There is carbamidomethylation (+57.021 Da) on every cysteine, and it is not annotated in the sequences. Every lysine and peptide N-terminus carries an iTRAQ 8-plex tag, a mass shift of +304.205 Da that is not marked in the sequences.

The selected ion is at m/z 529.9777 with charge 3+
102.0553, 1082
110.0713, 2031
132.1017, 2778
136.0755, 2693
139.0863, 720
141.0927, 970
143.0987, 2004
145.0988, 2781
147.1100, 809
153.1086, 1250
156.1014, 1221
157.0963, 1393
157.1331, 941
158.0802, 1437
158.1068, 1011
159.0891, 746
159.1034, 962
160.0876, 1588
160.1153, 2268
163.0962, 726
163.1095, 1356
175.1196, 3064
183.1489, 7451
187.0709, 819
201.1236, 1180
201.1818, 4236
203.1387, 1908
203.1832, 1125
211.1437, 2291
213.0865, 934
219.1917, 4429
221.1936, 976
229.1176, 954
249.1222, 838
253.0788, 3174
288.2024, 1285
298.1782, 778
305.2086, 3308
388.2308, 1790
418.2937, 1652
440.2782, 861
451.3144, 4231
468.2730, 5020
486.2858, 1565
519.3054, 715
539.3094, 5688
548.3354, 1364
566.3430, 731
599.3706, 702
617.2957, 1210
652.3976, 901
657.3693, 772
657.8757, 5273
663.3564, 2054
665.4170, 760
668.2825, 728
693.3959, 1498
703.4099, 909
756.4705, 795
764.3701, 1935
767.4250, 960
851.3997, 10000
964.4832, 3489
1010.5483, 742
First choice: YALDKDAAL
Probability correct: 99%
Competing matches: none close
Chemical formula: C58[13C]14H118N16[15N]2O21 | Theoretical neutral mass: 1586.9129 Da | Precursor mass error: -1.0 ppm | Share of listed intensity explained: 24% | Bonds covered: 7 of 8 | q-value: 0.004 | Observed mass: 1586.911 Da | Termini: one end was not made by the enzyme | Stretches of unproven order: K5-D6
Marked peaks:
132.1017 y(1)
136.0755 imm(Y)
203.1387 y(2)
440.2782 a(1)
468.2730 b(1)
539.3094 b(2)
652.3976 b(3)
657.8757 b(6) 2+
663.3564 int DKD
693.3959 b(7) 2+
767.4250 b(4)

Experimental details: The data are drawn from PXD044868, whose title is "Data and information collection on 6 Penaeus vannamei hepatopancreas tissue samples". Sample species: Penaeus vannamei. Recorded for this sample: material: hepatopancreas; treatment: white spot syndrome virus infection; time: 12 h post infection. Digest: trypsin. For these measurements the instrument was Q Exactive HF.